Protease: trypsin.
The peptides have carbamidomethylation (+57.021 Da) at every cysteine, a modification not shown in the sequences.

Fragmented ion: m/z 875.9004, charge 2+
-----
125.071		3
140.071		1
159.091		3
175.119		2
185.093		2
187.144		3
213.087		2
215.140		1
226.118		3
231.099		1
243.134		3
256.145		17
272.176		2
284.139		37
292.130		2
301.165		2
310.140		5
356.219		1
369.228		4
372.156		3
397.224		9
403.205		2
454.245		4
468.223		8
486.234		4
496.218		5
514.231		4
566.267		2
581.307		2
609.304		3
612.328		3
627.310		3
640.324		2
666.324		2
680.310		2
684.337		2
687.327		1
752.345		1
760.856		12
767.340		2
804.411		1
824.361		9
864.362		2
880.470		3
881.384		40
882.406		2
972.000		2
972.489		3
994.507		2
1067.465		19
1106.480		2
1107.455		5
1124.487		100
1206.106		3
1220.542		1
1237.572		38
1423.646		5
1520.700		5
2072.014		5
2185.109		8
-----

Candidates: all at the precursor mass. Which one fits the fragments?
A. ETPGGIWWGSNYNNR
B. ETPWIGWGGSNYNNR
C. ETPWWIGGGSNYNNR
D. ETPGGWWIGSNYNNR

Answer: B

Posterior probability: 99%
Ion assignments: 159.091 immonium W | 175.119 y1 | 213.087 b2-H2O | 231.099 b2 | 256.145 internal PW-CO | 284.139 internal PW | 310.140 b3-H2O | 397.224 internal PWI | 403.205 y3 | 454.245 internal PWIG | 486.234 a4 | 496.218 b4-H2O | 514.231 b4 | 566.267 y4 | 609.304 b5-H2O | 627.310 b5 | 640.324 internal PWIGW | 666.324 b6-H2O | 680.310 y5 | 684.337 b6 | 752.345 y13-NH3++ | 760.856 y13++ | 767.340 y6 | 824.361 y7 | 864.362 y8-NH3 | 881.384 y8 | 1067.465 y9 | 1106.480 y10-H2O | 1107.455 y10-NH3 | 1124.487 y10 | 1220.542 y11-NH3 | 1237.572 y11 | 1423.646 y12 | 1520.700 y13